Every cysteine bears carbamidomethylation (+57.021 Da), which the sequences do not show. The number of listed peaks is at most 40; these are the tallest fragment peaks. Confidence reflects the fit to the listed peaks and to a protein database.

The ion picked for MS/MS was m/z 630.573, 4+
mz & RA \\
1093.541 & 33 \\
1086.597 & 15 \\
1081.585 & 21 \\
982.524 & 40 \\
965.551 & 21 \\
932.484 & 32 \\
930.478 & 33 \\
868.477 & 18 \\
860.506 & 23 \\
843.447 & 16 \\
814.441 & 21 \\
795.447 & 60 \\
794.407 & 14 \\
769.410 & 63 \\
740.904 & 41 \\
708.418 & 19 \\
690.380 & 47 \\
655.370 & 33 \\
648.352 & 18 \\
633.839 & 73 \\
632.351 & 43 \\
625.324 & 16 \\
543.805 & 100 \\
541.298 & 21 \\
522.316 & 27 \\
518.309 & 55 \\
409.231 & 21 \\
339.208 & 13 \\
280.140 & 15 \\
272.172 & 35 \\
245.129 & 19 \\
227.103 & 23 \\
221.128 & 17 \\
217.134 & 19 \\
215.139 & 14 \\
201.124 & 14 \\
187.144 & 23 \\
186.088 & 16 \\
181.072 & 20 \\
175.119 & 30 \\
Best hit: GKGFKGEDLPFFACGISSVIHPR
Probability correct: 90%
Mods: only the fixed ones
Molecular formula: C115H175N31O31S
Calculated mass: 2518.2791 Da
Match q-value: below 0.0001
Order not fixed by the main ion series: G1-K5, G6-L9, P10-C14, G15-I16, S18-V19
Peak assignments: [(175.12, "y1"), (272.17, "y2"), (409.23, "y3"), (522.32, "y4"), (708.42, "y6"), (795.45, "y7"), (965.55, "y9"), (794.41, "y14(2+)"), (518.31, "b5"), (932.48, "b9")]

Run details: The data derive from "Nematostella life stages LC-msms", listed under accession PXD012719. The sample derives from Nematostella vectensis. The peptides result from digestion with trypsin. Spectra were recorded on Q Exactive using HCD fragmentation.